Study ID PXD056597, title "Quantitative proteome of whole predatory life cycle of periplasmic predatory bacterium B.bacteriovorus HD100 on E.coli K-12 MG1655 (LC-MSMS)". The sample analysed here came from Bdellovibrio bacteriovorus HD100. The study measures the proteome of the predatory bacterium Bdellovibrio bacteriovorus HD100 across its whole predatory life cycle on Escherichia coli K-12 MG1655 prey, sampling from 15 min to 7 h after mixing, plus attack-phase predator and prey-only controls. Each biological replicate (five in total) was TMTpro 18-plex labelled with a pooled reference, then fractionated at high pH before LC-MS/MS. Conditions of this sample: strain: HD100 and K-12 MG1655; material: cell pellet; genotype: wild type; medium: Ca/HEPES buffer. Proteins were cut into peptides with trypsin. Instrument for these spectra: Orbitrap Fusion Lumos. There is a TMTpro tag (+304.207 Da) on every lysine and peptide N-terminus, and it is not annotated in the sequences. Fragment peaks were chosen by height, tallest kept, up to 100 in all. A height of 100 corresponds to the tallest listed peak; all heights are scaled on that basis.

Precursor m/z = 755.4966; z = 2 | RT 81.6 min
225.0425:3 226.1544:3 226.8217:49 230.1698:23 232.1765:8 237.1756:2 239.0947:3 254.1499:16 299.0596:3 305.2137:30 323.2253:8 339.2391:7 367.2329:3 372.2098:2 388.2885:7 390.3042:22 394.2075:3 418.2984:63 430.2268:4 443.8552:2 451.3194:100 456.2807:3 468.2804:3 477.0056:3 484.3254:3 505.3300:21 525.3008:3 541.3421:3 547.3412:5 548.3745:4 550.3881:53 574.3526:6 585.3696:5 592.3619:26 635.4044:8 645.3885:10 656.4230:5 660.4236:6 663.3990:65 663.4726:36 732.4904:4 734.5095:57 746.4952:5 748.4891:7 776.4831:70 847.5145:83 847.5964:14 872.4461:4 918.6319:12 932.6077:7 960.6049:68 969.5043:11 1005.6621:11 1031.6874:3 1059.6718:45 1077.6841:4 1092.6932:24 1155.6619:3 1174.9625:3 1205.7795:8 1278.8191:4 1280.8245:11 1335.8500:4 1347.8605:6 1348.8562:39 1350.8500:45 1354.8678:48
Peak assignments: intact tag 305.2137, a1 390.3042, b1 418.2984, y1 451.3194, b2 505.3300, y2 550.3881, b3-H2O 574.3526, b3 592.3619, a4 635.4044, b4-H2O 645.3885, b4 663.3990, y3 663.4726, y4 734.5095, p-H2O^2 746.4952, a5 748.4891, b5 776.4831, b6 847.5145, y5 847.5964, y6 918.6319, a7 932.6077, b7 960.6049, y7 1005.6621, b8 1059.6718, y8 1092.6932
First choice: LSSAIALVK 99%
Formula: C57[13C]14H126N12[15N]4O18; Calculated monoisotopic mass: 1508.9787 Da; Matched intensity: 69%; Bonds covered: 8 of 8; Source protein: Sensory/regulatory protein RpfC (Bd3430, Q6MHV5); Location: 135-143; Species: Bdellovibrio bacteriovorus; Stretches of unproven order: none